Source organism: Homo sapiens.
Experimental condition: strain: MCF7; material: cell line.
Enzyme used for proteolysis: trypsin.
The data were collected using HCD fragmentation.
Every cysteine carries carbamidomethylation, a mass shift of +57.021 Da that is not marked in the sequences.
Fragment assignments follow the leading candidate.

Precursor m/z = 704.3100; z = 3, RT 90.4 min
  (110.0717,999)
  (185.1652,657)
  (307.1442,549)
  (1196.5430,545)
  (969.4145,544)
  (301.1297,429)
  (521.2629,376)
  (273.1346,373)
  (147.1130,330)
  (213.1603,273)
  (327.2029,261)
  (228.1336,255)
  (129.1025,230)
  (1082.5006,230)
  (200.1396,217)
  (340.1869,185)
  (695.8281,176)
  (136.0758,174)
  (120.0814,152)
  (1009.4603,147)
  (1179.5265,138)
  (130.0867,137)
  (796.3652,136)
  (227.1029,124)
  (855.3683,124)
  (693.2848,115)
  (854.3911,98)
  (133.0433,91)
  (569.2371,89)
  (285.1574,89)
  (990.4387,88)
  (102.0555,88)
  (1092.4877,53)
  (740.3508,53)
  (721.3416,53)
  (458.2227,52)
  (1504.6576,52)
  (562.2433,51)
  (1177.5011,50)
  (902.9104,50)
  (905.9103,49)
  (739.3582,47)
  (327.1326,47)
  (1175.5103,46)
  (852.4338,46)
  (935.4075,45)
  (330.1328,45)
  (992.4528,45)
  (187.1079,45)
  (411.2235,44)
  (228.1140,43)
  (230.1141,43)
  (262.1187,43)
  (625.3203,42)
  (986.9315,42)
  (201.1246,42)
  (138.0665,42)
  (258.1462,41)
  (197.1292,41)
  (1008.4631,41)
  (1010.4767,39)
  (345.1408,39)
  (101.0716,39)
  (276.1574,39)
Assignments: 147.1130 y1, 307.1442 y2, 569.2371 y4, 739.3582 y6, 796.3652 y7, 990.4387 y9, 1175.5103 y11, 986.9315 y17++, 301.1297 b2, 562.2433 b4, 693.2848 b5, 935.4075 b7, 1177.5011 b10, 129.1025 y1-H2O, 130.0867 y1-NH3, 721.3416 y6-H2O, 273.1346 a2, 228.1336 GAV internal, 101.0716 Imm-Q, 102.0555 Imm-E, 110.0717 Imm-H, 120.0814 Imm-F, 133.0433 Imm-C(cam), 136.0758 Imm-Y
Suggested sequence: HYFNMIEGQGHGAVFDCK via the M+1 peak
Chance of being right: 55%
Next best: HYFNMIEGQ(deam)GHGAVFDCK, 35%
Observed mass: 2109.908 Da (M+1 peak)